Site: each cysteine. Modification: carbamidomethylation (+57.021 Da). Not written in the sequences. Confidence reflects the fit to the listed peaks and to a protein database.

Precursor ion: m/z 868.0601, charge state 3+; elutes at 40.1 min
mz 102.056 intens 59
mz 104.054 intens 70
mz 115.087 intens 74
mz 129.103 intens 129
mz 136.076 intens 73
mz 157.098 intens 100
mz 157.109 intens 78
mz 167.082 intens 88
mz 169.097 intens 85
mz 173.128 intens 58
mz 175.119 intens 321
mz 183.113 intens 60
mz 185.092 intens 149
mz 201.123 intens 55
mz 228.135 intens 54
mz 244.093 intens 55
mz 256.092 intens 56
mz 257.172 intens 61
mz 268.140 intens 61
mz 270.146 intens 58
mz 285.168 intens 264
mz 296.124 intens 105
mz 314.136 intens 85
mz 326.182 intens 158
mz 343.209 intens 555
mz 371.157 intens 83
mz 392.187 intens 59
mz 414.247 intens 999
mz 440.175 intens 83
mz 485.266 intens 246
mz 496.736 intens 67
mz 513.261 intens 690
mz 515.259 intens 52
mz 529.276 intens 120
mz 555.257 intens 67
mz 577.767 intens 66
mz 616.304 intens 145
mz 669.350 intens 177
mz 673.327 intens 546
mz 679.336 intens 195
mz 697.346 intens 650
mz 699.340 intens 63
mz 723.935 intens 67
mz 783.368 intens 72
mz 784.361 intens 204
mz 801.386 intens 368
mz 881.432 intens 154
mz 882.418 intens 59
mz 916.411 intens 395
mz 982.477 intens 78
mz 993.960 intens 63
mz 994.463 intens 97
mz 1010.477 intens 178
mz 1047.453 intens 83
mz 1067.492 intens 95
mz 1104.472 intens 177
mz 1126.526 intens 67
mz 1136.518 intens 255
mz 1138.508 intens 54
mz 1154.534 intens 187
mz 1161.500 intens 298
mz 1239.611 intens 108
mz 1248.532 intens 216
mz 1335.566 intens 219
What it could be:
- RQPMPSPSEGSLSSGGMDQGSDAPAR [99%]
Modified residues: none; Bonds covered: 20 of 25; Protein: Serine/threonine-protein kinase MRCK alpha (CDC42BPA, Q5VT25); Protein positions: 1659-1684; Organism: Homo sapiens; Neutral mass: 2601.158 Da; Stretches of unproven order: R1-Q2, P3-M4, P5-S6, P7-S8, P24-A25
Explained peaks: 102.056 [E immonium], 104.054 [M immonium], 157.098 [PS-CO internal], 157.109 [y_1-H2O], 167.082 [PS-H2O internal], 169.097 [AP internal], 173.128 [SL-CO internal], 175.119 [y_1], 183.113 [SL-H2O internal], 185.092 [PS internal], 201.123 [SL internal], 244.093 [DQ internal], 257.172 [a_2], 268.140 [b_2-NH3], 285.168 [b_2], 296.124 [PSE-H2O internal], 314.136 [PSE internal], 326.182 [y_3-NH3], 343.209 [y_3], 371.157 [PSEG internal], 392.187 [y_8-H2O++], 414.247 [y_4], 485.266 [a_4], 496.736 [b_9-H2O++], 513.261 [b_4], 529.276 [y_5], 577.767 [b_11++], 616.304 [y_6], 669.350 [a_6], 673.327 [y_7], 679.336 [b_6-H2O], 697.346 [b_6], 783.368 [y_8-H2O], 784.361 [y_8-NH3], 801.386 [y_8], 881.432 [b_8], 916.411 [y_9], 982.477 [a_9], 1010.477 [b_9], 1047.453 [y_10], 1067.492 [b_10], 1104.472 [y_11], 1126.526 [a_11], 1136.518 [b_11-H2O], 1154.534 [b_11], 1161.500 [y_12], 1248.532 [y_13], 1335.566 [y_14]

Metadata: The sample comes from Homo sapiens. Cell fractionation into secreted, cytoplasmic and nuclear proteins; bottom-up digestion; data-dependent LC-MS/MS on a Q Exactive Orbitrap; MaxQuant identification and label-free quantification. Experimental condition: strain: primary human umbilical vein endothelial cells (HUVEC); material: cells; extract: nuclear protein fraction; treatment: untreated control; method: Q Exactive, data-dependent label-free. Digested with trypsin. The method of fragmentation was HCD.